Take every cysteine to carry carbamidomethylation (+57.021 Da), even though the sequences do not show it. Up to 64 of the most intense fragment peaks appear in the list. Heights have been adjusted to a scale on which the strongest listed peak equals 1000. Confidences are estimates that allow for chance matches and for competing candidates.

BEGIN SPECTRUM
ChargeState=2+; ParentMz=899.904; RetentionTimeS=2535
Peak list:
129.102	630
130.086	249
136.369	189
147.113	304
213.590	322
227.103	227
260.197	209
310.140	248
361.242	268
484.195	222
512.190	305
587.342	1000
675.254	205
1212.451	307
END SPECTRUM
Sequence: MGADHYYATSDPETLK
Est. probability: 90%
Elemental formula: C78H115N19O28S
Calculated mass: 1797.7880 Da
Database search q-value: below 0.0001
Measured neutral mass: 1797.793 Da
Residues whose order the peaks leave open: M1-H5, Y7-D11, P12-E13
Fragment annotation: y5+ = 587.342, y1-H2O+ = 129.102, b11+ = 1212.451, b5+ = 512.190, y1+ = 147.113, y3+ = 361.242, y1-NH3+ = 130.086, PE internal = 227.103, a5+ = 484.195, y2+ = 260.197, b6+ = 675.254

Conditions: Taxon: Microbacterium sp. LEw-1055. The protein sample was treated with trypsin for digestion. MS used: Q Exactive HF.